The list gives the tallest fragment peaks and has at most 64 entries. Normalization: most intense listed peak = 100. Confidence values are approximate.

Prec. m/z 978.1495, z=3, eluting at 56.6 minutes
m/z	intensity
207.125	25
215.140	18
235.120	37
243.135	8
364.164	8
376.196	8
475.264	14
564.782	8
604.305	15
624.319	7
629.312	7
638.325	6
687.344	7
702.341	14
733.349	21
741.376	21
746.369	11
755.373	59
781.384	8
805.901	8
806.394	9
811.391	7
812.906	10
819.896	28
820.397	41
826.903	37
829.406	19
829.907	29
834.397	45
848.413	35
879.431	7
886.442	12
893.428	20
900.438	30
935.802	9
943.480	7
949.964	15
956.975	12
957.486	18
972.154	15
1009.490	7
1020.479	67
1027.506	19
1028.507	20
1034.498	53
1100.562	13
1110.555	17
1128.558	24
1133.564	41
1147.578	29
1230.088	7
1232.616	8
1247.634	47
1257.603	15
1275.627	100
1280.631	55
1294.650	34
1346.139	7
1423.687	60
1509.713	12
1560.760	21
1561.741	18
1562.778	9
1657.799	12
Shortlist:
  ELESSRPVETFPHE[Methyl]FLWTEEVNSR | probable, 85%
Modified residues: methylation on E14
Matched intensity: 70%
Bonds covered: 15 of 23
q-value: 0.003
From protein: PH domain-containing protein DDB_G0275795 (DDB_G0275795, Q1ZXL0)
Species: Dictyostelium discoideum
Order not fixed by the main ion series: E1-L2, E3-R6, P7-E9, N22-R24
Matched peaks:
- y3 +NSR, 376.20
- y4 +V, 475.26
- y5 +E, 604.31
- y6 +E, 733.35
- y7 +T, 834.40
- y8 +W, 1020.48
- y9 +L, 1133.56
- y10 +F, 1280.63
- y11 +E[Methyl], 1423.69
- y12 +H, 1560.76
- y13 +P, 1657.80
- y13^2, 829.41
- b2 +EL, 243.14
- b6, 702.34
- b9 +PVE, 1027.51
- b10 +T, 1128.56
- b10^2, 564.78
- b11 +F, 1275.63
- b13^2 +PH, 755.37
- b14^2 +E[Methyl], 826.90
- b15^2 +F, 900.44
- b16^2 +L, 956.98
- y13-H2O^2, 820.40
- b7-H2O, 781.38
- b9-H2O, 1009.49
- b10-H2O, 1110.56
- b11-H2O, 1257.60
- b11-H2O^2, 629.31
- b13-H2O^2, 746.37
- a2, 215.14
- a10, 1100.56
- a11, 1247.63
- int PH-CO, 207.13
- int PH, 235.12
- y13^2 M+1, 829.91
- b9 M+1, 1028.51

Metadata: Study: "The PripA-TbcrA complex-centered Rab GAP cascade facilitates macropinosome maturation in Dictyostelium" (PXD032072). Species sampled: Dictyostelium discoideum. The proteins were cleaved with trypsin. Spectra from Q Exactive, fragmentation method HCD.